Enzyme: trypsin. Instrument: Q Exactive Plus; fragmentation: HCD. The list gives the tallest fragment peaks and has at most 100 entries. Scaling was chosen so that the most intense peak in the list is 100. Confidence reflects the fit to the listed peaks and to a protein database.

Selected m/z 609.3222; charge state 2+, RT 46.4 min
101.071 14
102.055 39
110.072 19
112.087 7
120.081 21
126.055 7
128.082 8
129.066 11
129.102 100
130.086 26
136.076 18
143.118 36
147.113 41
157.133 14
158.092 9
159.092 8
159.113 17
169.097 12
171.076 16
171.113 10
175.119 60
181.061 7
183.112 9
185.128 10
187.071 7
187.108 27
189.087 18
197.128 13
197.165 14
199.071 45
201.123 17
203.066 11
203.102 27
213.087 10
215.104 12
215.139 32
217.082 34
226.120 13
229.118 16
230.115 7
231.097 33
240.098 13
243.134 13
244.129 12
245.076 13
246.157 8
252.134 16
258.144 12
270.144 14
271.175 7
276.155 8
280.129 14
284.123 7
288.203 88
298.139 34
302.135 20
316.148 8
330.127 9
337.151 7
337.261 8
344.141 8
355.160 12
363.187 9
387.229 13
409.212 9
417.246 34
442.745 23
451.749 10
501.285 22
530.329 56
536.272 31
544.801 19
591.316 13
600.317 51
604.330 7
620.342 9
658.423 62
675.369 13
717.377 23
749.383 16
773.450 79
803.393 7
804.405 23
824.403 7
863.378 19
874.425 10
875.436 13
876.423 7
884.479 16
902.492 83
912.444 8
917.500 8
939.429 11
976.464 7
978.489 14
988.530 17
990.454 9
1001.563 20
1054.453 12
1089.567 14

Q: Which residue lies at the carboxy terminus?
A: Arginine (R).

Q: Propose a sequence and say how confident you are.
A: ESVEDKLELR
How sure: 0.99

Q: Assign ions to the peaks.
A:
175.119 y1 +R
288.203 y2 +L
417.246 y3 +E
530.329 y4 +L
658.423 y5 +K
773.450 y6 +D
387.229 y6++
902.492 y7 +E
451.749 y7++
1001.563 y8 +V
501.285 y8++
544.801 y9++ +S
217.082 b2 +ES
316.148 b3 +V
158.092 y1-NH3
271.175 y2-NH3
884.479 y7-H2O
442.745 y7-H2O++
199.071 b2-H2O
298.139 b3-H2O
102.055 a1
189.087 a2
600.317 precursor-H2O++
159.113 internal SV-CO
169.097 internal SV-H2O
187.108 internal SV
201.123 internal VE-CO
215.139 internal LE-CO
229.118 internal VE
243.134 internal LE
244.129 internal DK
245.076 internal ED
112.087 Imm-R-NH3

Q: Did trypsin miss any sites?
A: Missed cleavages: 1; C-terminal to K6.